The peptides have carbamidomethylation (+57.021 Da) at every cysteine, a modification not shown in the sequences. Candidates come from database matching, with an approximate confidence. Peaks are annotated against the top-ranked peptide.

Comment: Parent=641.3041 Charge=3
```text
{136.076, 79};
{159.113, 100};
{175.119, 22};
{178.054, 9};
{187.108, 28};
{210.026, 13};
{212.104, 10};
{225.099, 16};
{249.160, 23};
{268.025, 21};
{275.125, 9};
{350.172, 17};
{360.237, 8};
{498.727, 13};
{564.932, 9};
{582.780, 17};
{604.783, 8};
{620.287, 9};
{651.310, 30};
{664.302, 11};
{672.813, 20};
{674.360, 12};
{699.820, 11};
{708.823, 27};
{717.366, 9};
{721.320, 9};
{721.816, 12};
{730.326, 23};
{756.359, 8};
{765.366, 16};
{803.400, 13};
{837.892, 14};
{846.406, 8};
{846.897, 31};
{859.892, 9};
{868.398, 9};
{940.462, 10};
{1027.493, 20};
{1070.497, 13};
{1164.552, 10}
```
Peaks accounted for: nothing assigned
Peptide matches: unidentified
Observed mass: 1920.890 Da

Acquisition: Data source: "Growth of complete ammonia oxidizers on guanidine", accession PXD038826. Origin (species): Candidatus Nitrospira inopinata. Digestion of the proteins employed trypsin. Note that the data were acquired on Q Exactive HF with HCD fragmentation.